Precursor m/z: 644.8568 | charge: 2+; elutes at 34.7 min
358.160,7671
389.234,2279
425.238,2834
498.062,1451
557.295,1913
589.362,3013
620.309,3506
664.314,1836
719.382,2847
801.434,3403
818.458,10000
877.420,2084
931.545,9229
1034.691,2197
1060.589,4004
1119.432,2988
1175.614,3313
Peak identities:
  358.160 b3
  389.234 y3
  589.362 y5
  801.434 y7-NH3
  818.458 y7
  931.545 y8
  1060.589 y9
  1175.614 y10
Ranked matches:
1. LDEIQTSLLEK, almost certain
Bond coverage: 6 of 10
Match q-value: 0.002

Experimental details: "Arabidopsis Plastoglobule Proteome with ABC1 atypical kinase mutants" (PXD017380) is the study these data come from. Biological source: Arabidopsis thaliana. Conditions of this sample: strain: Col-0; time: 2.5 weeks growth; medium: soil, 16 hour photoperiod. The peptides result from digestion with trypsin. The instrument used was Q Exactive.